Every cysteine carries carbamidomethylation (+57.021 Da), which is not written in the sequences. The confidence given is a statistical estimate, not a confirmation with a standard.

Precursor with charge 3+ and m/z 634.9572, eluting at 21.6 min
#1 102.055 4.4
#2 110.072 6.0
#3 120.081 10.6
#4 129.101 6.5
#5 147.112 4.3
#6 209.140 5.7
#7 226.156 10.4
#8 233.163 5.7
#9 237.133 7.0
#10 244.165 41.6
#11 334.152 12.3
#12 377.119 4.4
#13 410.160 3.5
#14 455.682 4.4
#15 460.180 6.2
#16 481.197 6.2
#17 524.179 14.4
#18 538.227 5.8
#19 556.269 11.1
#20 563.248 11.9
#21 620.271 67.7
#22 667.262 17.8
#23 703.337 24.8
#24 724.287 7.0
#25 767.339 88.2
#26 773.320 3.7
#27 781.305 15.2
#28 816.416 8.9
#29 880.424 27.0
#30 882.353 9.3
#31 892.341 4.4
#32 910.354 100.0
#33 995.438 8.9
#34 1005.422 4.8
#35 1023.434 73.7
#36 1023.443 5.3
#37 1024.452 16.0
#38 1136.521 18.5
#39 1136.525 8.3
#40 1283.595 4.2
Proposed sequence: HVDEGEGGEIIFGGM(+15.99)DPK 0.99
Molecular formula: C81H123N21O30S | Theoretical neutral mass: 1901.8465 Da | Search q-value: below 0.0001 | Neutral mass: 1901.850 Da | Order not shown by the fragments: H1-V2, D3-E4, G14-D16
What each peak is: y1 147.11, y2 244.17, y5 563.25, y6 620.27, y7 767.34, y8 880.42, b2 237.13, b4 481.20, b5 538.23, b6 667.26, b7 724.29, b8 781.31, b9 910.35, b9++ 455.68, b10 1023.43, b11 1136.52, b12 1283.60, y1-H2O 129.10, y2-H2O 226.16, y6-CH4SO 556.27, y7-CH4SO 703.34, b3-H2O 334.15, b9-H2O 892.34, b10-H2O 1005.42, a2 209.14, a9 882.35, a10 995.44, E immonium 102.06, H immonium 110.07, F immonium 120.08

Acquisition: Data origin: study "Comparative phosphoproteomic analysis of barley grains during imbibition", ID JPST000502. Sample conditions: organism: Hordeum vulgare; strain: Golden Promise; material: embryo; extract: phosphopeptide enrichment (HAMMOC, titania). Digestion protease: trypsin. MS instrument: TripleTOF 5600.